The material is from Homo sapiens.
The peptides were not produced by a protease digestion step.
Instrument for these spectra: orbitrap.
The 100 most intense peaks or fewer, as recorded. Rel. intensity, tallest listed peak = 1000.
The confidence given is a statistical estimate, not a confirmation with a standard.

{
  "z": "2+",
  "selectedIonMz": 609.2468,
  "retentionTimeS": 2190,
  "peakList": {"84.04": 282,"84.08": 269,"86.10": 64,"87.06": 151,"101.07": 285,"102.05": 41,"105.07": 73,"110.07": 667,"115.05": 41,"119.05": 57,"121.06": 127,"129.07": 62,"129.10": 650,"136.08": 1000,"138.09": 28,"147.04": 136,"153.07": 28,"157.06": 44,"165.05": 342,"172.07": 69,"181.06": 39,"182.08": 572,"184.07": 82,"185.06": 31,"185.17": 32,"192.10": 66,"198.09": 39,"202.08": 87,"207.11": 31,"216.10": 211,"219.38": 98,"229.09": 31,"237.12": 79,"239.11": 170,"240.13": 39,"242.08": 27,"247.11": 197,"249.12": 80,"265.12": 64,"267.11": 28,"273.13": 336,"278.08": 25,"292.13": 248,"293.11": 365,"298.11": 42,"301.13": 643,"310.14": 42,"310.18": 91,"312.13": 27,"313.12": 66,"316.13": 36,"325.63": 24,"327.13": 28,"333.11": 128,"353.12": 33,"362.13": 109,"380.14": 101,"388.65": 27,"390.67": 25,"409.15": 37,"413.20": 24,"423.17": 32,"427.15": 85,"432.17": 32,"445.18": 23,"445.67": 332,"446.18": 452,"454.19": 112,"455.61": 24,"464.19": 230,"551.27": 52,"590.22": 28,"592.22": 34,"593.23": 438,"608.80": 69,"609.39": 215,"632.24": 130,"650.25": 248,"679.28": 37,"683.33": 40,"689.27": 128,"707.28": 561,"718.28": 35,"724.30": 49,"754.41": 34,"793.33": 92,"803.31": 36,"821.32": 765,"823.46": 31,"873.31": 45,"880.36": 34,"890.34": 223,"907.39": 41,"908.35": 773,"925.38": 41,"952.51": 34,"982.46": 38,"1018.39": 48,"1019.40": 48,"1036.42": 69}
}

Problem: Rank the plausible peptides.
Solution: HYYEGGNSQY
Probability: 0.99
Runners-up: none

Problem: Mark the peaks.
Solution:
ion	m/z
imm(E-18)	84.04
imm(N)	87.06
imm(Q)	101.07
imm(E)	102.05
imm(H)	110.07
internal GG	115.05
imm(Y)	136.08
internal GN	172.07
y1	182.08
internal NS-18	184.07
internal SQ-18	198.09
internal NS	202.08
internal SQ	216.10
internal GGN	229.09
a2	273.13
y2-18	292.13
y2-17	293.11
b2	301.13
y2	310.14
internal GGNS	316.13
b5^2+	325.63
internal YY	327.13
y3-17	380.14
b8-18^2+	445.67
b3-18	446.18
b3	464.19
b4	593.23
b5-18	632.24
b5	650.25
a6	679.28
b6-18	689.27
b6	707.28
a7	793.33
b7-18	803.31
b7	821.32
a8	880.36
b8-18	890.34
b8	908.35
b9-18	1018.39
b9	1036.42

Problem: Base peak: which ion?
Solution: The ion imm(Y) gives the peak at m/z 136.08; it corresponds to the immonium ion of tyrosine.

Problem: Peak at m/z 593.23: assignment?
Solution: m/z 593.23 = b4; the first 4 residues (HYYE), charge 1+.